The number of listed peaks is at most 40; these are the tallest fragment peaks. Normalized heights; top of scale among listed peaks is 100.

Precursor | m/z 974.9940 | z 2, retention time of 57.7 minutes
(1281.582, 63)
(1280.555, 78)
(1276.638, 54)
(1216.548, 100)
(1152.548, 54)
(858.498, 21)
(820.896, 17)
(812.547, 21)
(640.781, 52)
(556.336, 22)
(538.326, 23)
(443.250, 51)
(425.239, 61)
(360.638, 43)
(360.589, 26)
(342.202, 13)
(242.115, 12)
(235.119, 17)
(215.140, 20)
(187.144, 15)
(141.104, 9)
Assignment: TIIDILPPM[+15.9949]DVTM[+15.9949]TNDK
Match confidence: about even, 45%
Alternatives: TIIDIIPPM[+15.9949]DVTM[+15.9949]TNDK - about even, 45%
I/L variants: identical fragment masses.
Measured neutral mass: 1947.973 Da
Fragment assignments, taking the likeliest candidate: a2+ 187.144; b2+ 215.140; IID internal 342.202; b4-H2O+ 425.239; b4+ 443.250; b5-H2O+ 538.326; b5+ 556.336; y11++ 640.781; y11-CH4SO+ 1216.548; y11+ 1280.555

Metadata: The sample analysed here came from Dictyostelium discoideum. enzyme=trypsin. MS instrument: Q Exactive | fragmentation: HCD.